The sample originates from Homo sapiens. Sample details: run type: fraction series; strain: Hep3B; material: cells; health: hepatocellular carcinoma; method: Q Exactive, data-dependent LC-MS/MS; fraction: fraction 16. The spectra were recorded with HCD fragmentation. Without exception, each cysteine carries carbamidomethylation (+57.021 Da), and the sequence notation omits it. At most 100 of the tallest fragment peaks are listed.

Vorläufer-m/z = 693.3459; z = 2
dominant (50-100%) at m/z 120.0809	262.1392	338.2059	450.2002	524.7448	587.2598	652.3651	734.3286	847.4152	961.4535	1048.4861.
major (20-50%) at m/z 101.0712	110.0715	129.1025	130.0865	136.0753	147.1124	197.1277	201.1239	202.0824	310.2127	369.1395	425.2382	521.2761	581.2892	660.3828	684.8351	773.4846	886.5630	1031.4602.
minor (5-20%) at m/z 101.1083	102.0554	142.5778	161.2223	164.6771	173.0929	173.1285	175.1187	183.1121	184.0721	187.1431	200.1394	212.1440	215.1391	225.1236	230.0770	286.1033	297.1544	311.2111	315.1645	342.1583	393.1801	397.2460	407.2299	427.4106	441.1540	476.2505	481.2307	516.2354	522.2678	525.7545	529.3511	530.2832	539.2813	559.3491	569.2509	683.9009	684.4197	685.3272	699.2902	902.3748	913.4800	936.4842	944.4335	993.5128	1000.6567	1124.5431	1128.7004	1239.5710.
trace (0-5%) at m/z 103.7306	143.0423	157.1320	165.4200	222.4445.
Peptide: (pyro)-QLLSNLFHGMDK, 99%
Modified residues: cyclisation to pyroglutamate on the N-terminus
Molecular formula: C62H96N16O18S
Backbone bonds with an ion: 10 of 11
Fragment annotation: y6 734.3286; y5 587.2598; y4 450.2002; y9 1048.4861; b3 338.2059; y8 961.4535; imm F 120.0809; b6 652.3651; y9^2 524.7448; y7 847.4152; y2 262.1392; y1 147.1124; y1-18 129.1025; a2 197.1277; imm H 110.0715; p-17^2 684.8351; b4 425.2382; y9-17 1031.4602; int(LS) 201.1239; int(SN) 202.0824; y1-17 130.0865; imm Q 101.0712; b5-18 521.2761; y10^2 581.2892; a3 310.2127; int(LSN) 315.1645; y3 393.1801; b5 539.2813; y8-17 944.4335; int(LSN-18) 297.1544; int(LS-28) 173.1285; b9 993.5128; b2 225.1236; y8^2 481.2307; b4-18 407.2299; b11 1239.5710; int(HGMD) 441.1540; b8 936.4842; int(FHG) 342.1583; imm K 101.1083; b10 1124.5431; y5-18 569.2509; y9-17^2 516.2354; a4 397.2460; int(LS-18) 183.1121; int(SN-18) 184.0721